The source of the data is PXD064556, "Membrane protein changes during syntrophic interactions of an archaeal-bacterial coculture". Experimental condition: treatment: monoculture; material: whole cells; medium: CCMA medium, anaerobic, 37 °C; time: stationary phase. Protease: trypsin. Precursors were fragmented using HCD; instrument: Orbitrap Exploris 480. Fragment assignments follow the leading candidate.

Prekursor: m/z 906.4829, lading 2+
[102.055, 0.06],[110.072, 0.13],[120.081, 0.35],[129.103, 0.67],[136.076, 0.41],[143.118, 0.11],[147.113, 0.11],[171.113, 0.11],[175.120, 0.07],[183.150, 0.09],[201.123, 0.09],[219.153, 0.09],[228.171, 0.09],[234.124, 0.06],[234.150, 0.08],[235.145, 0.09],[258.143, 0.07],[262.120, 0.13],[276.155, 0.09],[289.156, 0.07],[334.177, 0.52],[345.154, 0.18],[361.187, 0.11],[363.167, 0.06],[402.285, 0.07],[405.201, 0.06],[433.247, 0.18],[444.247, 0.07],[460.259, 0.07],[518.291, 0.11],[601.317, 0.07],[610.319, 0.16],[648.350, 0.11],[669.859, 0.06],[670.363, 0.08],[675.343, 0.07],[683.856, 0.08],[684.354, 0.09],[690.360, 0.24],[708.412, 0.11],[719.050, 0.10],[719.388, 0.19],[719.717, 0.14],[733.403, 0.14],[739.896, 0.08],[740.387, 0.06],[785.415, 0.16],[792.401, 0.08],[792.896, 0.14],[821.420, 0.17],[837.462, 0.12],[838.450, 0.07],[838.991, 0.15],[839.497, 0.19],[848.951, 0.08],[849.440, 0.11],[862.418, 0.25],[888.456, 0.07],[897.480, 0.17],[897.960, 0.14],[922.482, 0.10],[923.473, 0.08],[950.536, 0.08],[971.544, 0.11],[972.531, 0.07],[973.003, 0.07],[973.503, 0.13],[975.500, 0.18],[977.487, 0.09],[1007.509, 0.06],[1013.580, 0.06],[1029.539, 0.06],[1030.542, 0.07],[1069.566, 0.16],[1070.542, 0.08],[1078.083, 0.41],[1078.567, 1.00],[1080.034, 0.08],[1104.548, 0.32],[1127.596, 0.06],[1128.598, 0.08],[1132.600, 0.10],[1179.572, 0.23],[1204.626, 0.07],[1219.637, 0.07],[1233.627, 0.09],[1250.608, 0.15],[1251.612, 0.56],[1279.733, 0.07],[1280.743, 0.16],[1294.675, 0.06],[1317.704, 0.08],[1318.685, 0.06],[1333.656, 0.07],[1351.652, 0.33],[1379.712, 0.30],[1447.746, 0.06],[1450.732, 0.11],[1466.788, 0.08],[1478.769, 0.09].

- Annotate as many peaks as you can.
  102.06 -> E immonium, 120.08 -> F immonium, 129.10 -> y1-18, 136.08 -> Y immonium, 143.12 -> a2, 147.11 -> y1, 171.11 -> b2, 258.14 -> y2-18, 276.16 -> y2, 334.18 -> b3, 405.20 -> y3, 433.25 -> b4, 518.29 -> y4, 690.36 -> y11^2, 708.41 -> b6, 739.90 -> y12^2, 821.42 -> y13^2, 837.46 -> b7, 862.42 -> y7, 897.48 -> precursor-18^2, 897.96 -> precursor-17^2, 950.54 -> b8, 975.50 -> y8, 1104.55 -> y9, 1251.61 -> y10, 1294.68 -> b11, 1379.71 -> y11, 1478.77 -> y12

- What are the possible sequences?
  AVYVKFEISQELEEK (prob. 0.99)

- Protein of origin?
  Large ribosomal subunit protein eL8 (rpl7ae, P62426, Methanococcus maripaludis), residues 2 to 16.

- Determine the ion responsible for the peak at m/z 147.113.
  m/z 147.113 is labelled y1, which refers to the last residue (K), charge 1+.

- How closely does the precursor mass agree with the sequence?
  Theoretical m/z = 906.4749, thus error = +8.8 ppm.

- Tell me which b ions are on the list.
  b2, b3, b4, b6, b7, b8 and b11.